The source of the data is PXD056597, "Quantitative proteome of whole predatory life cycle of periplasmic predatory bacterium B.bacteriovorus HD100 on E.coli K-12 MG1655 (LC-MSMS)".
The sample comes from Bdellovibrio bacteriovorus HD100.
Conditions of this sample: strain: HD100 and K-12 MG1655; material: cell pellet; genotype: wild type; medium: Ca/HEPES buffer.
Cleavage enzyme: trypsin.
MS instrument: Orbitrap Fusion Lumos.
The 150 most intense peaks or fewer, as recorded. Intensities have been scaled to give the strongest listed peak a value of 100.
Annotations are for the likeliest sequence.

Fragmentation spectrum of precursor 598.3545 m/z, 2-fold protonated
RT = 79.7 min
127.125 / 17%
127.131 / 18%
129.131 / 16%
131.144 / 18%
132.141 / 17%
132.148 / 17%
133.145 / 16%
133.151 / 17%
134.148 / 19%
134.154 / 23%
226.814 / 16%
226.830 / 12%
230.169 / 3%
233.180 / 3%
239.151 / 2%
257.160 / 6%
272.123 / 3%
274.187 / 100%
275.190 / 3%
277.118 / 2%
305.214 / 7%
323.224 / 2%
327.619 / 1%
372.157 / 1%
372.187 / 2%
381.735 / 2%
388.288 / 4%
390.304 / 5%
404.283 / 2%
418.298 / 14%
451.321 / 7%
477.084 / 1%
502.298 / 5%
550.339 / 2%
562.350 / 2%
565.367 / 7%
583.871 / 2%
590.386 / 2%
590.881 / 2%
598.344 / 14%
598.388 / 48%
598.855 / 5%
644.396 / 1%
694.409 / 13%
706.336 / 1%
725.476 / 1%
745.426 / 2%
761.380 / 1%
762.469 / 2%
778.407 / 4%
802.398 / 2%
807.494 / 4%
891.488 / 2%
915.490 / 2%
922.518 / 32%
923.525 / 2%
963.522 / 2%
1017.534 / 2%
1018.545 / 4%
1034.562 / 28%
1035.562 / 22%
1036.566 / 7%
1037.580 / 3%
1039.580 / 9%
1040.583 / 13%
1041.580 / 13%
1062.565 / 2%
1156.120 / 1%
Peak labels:
y2 +VR	274.187
y4 +LD	502.298
y6 +FE	778.407
b1 +[TMTpro]-L	418.298
b2 +F	565.367
b3 +E	694.409
b4 +L	807.494
b5 +D	922.518
y2-NH3	257.160
y3-NH3	372.187
y6-NH3	761.380
a1	390.304
FE internal	277.118
intact tag	305.214
tag reporter	127.125
tag reporter	127.131
tag reporter	129.131
tag reporter	131.144
tag reporter	132.141
tag reporter	132.148
tag reporter	133.145
tag reporter	133.151
tag reporter	134.148
tag reporter	134.154
y2 M+1	275.190
b5 M+1	923.525
Top candidate: [TMTpro]-LFELDVR 0.90
Mods: a TMTpro tag on the N-terminus | Calculated mass: 1194.6933 Da | Precursor mass error: +0.9 ppm | Share of listed intensity explained: 60% | Bond coverage: 5 of 6 | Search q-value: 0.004 | Protein: Helicase (hrpB, Q6MIP3) | Organism: Bdellovibrio bacteriovorus